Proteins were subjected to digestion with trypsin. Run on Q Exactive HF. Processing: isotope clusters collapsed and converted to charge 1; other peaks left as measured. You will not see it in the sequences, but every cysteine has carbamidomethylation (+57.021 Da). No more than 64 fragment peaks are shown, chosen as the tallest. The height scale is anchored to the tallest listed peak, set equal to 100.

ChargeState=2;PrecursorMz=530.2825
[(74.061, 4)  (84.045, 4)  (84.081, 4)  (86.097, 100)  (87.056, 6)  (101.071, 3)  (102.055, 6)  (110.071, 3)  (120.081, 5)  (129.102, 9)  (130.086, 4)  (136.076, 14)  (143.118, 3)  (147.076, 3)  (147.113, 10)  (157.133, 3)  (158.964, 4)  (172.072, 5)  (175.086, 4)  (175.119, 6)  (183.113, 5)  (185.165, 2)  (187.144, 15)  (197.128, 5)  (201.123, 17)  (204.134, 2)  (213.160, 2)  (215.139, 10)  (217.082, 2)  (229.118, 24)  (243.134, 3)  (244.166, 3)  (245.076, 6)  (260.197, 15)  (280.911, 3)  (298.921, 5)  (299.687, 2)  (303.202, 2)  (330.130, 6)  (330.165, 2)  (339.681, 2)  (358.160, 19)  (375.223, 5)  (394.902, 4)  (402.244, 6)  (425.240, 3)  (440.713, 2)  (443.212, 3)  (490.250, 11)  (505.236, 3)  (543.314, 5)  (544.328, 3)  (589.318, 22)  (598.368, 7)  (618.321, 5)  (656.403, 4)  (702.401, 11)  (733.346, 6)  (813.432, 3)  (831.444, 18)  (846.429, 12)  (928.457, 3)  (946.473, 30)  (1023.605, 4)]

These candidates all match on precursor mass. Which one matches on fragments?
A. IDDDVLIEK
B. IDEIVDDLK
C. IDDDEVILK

The answer is B. Matching b and y ions: 4 for A, 10 for B and 5 for C.

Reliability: 0.99
Labelled peaks: 84.045 -> imm E-H2O; 84.081 -> imm K-NH3; 86.097 -> imm L/I; 102.055 -> imm E; 129.102 -> y1-H2O+; 130.086 -> y1-NH3+; 147.113 -> y1+; 185.165 -> internal IV-CO; 201.123 -> a2+; 213.160 -> internal IV; 215.139 -> internal EI-CO; 217.082 -> internal DE-CO; 229.118 -> b2+; 243.134 -> internal EI; 245.076 -> internal DE; 260.197 -> y2+; 330.130 -> internal VDD; 330.165 -> a3+; 358.160 -> b3+; 375.223 -> y3+; 443.212 -> internal IVDD; 490.250 -> y4+; 589.318 -> y5+; 702.401 -> y6+; 813.432 -> y7-H2O+; 831.444 -> y7+; 928.457 -> y8-H2O+; 946.473 -> y8+